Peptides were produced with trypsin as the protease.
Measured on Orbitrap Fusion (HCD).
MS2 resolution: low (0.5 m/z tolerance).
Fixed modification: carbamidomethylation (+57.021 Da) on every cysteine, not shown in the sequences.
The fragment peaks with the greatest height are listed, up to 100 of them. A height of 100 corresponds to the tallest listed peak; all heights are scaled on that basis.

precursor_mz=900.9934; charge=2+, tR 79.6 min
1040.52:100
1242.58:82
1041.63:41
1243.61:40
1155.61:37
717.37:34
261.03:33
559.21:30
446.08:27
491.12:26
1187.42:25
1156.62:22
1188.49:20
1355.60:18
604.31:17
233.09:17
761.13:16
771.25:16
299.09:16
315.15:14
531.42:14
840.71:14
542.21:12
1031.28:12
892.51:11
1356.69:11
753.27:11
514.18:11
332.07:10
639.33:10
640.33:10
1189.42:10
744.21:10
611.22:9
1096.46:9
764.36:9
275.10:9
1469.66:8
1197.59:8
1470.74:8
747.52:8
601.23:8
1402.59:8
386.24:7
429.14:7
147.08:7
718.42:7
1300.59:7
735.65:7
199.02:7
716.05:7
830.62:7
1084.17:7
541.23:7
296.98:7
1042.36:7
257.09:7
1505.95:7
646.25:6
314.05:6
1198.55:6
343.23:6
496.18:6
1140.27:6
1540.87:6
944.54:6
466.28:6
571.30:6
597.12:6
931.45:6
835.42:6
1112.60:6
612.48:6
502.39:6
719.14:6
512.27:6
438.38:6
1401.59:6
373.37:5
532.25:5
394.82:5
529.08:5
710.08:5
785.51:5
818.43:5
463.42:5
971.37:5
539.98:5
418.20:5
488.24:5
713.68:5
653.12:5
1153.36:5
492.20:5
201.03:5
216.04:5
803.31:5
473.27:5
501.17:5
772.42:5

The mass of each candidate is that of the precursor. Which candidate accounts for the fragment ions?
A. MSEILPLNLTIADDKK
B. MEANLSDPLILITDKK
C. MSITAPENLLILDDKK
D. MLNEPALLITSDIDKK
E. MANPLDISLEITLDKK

MEANLSDPLILITDKK, listed as B. Matching the b and y ions to the spectrum gives 4 for A, 24 for B, 7 for C, 5 for D and 7 for E.

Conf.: 0.99
Identified fragments:
m/z 147.08: y1
m/z 275.10: y2
m/z 491.12: y4
m/z 604.31: y5
m/z 717.37: y6
m/z 1040.52: y9
m/z 1155.61: y10
m/z 1242.58: y11
m/z 1355.60: y12
m/z 1469.66: y13
m/z 1540.87: y14
m/z 835.42: y15²⁺
m/z 261.03: b2
m/z 332.07: b3
m/z 446.08: b4
m/z 559.21: b5
m/z 646.25: b6
m/z 761.13: b7
m/z 971.37: b9
m/z 1197.59: b11
m/z 257.09: y2-H2O
m/z 473.27: y4-H2O
m/z 314.05: b3-H2O
m/z 429.14: b4-NH3
m/z 541.23: b5-H2O
m/z 542.21: b5-NH3
m/z 744.21: b7-NH3
m/z 233.09: a2
m/z 492.20: y4 iso1
m/z 718.42: y6 iso1
m/z 1041.63: y9 iso1
m/z 1156.62: y10 iso1
m/z 1198.55: b11 iso1
m/z 1243.61: y11 iso1
m/z 1356.69: y12 iso1
m/z 1470.74: y13 iso1